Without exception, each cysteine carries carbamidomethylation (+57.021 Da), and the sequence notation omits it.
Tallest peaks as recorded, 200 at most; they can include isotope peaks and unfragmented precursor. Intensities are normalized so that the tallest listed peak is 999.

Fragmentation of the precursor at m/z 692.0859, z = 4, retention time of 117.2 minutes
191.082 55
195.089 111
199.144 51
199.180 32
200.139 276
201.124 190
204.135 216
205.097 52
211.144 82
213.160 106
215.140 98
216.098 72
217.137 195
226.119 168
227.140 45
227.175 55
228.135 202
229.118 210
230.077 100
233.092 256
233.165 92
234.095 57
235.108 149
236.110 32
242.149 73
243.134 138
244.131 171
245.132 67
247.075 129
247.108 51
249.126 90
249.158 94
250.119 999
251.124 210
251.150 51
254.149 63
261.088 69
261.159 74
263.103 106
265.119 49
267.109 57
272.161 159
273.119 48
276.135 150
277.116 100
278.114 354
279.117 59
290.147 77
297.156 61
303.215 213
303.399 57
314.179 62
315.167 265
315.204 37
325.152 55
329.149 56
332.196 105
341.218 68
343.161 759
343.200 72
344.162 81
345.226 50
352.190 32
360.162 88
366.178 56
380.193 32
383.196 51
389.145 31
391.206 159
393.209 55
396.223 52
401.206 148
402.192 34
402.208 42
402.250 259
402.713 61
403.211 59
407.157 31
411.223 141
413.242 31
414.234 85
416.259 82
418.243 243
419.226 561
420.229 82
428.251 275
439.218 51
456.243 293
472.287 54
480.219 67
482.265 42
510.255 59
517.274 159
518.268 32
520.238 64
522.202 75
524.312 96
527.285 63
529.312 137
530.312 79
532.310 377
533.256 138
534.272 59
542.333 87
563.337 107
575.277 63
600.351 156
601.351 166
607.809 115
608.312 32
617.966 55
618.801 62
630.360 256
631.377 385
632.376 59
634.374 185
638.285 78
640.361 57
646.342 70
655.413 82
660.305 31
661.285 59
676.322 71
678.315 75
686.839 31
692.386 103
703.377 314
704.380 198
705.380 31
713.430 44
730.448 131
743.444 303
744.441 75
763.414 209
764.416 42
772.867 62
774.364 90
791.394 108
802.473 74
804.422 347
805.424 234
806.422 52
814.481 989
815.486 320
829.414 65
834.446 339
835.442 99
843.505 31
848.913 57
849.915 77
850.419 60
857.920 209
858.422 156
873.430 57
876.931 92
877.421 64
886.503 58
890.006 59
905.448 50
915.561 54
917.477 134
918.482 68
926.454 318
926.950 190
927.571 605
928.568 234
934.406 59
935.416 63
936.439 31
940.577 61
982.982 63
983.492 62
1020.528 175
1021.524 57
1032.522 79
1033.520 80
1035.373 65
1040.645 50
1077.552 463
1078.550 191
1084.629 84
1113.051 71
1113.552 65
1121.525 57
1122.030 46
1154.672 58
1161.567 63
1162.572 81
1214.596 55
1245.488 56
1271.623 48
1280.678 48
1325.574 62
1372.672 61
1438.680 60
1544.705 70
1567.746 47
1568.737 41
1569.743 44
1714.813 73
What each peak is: 204.14 = y2; 332.20 = y3; 419.23 = y4; 532.31 = y5; 631.38 = y6; 730.45 = y7; 940.58 = y9; 1084.63 = y11; 849.92 = y16²⁺; 272.16 = b3; 401.21 = b4; 678.32 = b6; 791.39 = b7; 315.17 = y3-NH3; 713.43 = y7-NH3; 254.15 = b3-H2O; 383.20 = b4-H2O; 660.31 = b6-H2O; 661.29 = b6-NH3; 774.36 = b7-NH3; 402.21 = b4 iso1; 420.23 = y4 iso1; 632.38 = y6 iso1; 850.42 = y16²⁺ iso1
Interpretation: SALEYNIFEGMECHGSPLVVISQGK
Estimated confidence: very high
PTMs: only the fixed ones
Theoretical neutral mass: 2764.3200 Da
Precursor mass error: -2.0 ppm
Share of listed intensity explained: 14%
Backbone bonds with an ion: 13 of 24
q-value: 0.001

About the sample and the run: Source species: Felis catus. The sample: material: brain tissue; health: healthy. Cleaved with trypsin. For these measurements the instrument was Q Exactive HF and fragmentation was done by HCD.